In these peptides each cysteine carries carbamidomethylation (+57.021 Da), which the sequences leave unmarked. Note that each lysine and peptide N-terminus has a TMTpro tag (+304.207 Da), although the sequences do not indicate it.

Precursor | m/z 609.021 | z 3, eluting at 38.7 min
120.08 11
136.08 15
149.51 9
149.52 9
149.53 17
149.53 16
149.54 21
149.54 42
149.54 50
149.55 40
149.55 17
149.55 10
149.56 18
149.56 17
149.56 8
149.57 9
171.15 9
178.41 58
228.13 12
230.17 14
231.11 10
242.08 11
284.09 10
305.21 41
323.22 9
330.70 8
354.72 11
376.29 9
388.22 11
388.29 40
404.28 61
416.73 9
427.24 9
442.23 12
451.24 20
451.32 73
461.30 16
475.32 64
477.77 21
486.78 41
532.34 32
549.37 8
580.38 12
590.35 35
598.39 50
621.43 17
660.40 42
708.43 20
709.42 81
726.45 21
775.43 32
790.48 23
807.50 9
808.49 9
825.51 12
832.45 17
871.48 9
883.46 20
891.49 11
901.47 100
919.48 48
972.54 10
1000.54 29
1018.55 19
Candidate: unknown

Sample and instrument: The sample was taken from Homo sapiens. Conditions of this sample: strain: HCT116; material: cell lysate; extract: soluble fraction after 48-58 °C heat gradient; multiplexed treatments: water control, O-acetyl-ADP-ribose, ADP-ribose, nicotinamide, NAD, AMP (1 mM each). The proteins were cleaved with trypsin. Spectra were acquired by HCD fragmentation; the instrument was Orbitrap Fusion Lumos.